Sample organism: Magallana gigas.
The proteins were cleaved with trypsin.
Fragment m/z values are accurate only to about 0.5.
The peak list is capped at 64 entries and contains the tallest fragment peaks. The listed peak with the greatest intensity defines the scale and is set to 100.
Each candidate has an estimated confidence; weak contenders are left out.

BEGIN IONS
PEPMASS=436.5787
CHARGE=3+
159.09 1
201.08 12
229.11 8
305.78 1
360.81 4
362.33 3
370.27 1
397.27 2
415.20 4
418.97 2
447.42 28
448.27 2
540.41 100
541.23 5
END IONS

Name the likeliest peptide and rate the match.
DLWGLIHAINR
Match probability: 99%
Other candidates: none

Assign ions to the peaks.
y6^2+ at 362.33, y7^2+ at 418.97, y8^2+ at 447.42, y9^2+ at 540.41, y9^3+ at 360.81, b2 at 229.11, b3 at 415.20, b3-H2O at 397.27, a2 at 201.08, imm W at 159.09

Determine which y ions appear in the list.
y6, y7, y8 and y9.